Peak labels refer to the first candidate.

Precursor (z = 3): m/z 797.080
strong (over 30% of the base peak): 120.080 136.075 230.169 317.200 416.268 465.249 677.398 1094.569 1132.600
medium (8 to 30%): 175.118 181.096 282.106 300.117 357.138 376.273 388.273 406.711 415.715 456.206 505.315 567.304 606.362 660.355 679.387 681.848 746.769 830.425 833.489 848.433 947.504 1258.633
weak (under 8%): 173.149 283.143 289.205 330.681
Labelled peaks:
  376.273 y(1) +K(+229.16)
  505.315 y(2) +E
  606.362 y(3) +T
  677.398 y(4) +A
  833.489 y(6) +GV
  1132.600 y(9) +PSD
  317.200 b(1) +(+229.16)-S
  416.268 b(2) +V
  660.355 b(4) +PM(+15.99)
  848.433 b(6) +ST
  947.504 b(7) +V
  1094.569 b(8) +F
  830.425 b(6)-H2O
  289.205 a(1)
  388.273 a(2)
  282.106 internal-PSD-H2O
  300.117 internal-PSD
  357.138 internal-PSDG
  456.206 internal-PSDGV
  120.080 immonium F
  136.075 immonium Y
  230.169 intact tag
Assignment: (+229.16)-SVPM(+15.99)STVFYPSDGVATEK(+229.16)
Certainty: secure
Modified residues: a TMT 6/10/11-plex tag on the N-terminus, oxidation on M4 and a TMT 6/10/11-plex tag on K18; Calculated monoisotopic mass: 2388.2289 Da; Matched intensity: 78%; Bond coverage: 12 of 17; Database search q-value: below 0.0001; Precursor neutral mass: 2388.218 Da; Residues the ladder does not order: P3-M4, S5-T6, P10-D12, G13-V14

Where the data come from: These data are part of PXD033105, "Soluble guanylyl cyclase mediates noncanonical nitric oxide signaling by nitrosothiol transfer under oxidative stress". Species in the dataset: Mus musculus and Rattus norvegicus. The peptides come from proteins digested with trypsin. Spectra were acquired on Q Exactive HF.